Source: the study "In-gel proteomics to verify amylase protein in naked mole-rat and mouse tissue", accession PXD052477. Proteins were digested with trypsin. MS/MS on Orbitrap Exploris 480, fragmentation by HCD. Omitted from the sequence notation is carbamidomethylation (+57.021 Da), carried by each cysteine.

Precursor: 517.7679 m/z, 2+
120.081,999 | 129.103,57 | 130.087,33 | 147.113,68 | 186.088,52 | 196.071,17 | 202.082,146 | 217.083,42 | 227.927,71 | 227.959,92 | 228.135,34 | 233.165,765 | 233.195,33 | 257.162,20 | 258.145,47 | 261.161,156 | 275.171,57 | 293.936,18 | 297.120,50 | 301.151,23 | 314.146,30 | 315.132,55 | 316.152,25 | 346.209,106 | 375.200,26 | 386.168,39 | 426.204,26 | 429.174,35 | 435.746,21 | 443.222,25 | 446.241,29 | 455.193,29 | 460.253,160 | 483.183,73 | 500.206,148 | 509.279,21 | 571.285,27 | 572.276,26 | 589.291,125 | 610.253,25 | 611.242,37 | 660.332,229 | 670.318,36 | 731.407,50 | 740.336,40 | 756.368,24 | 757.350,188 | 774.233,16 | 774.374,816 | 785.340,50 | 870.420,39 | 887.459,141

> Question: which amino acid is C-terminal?
That is lysine (K).

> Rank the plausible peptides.
1. FLNAENAQK 0.99

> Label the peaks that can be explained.
y1 147.113; y2 275.171; y3 346.209; y4 460.253; y5 589.291; y6 660.332; y7 774.374; y8 887.459; b2 261.161; b3 375.200; b4 446.241; y1-H2O 129.103; y1-NH3 130.087; y2-H2O 257.162; y2-NH3 258.145; y4-NH3 443.222; y5-H2O 571.285; y7-H2O 756.368; y7-NH3 757.350; a2 233.165; int(NA) 186.088; int(LN) 228.135; int(NAE-H2O) 297.120; int(NAQ) 314.146; int(NAE) 315.132; int(AENA) 386.168; int(NAEN) 429.174; imm F 120.081

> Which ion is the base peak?
m/z 120.081 is identified as imm F, representing the immonium ion of phenylalanine.

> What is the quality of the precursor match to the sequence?
The calculated m/z is 517.7669, so the error is +1.9 ppm.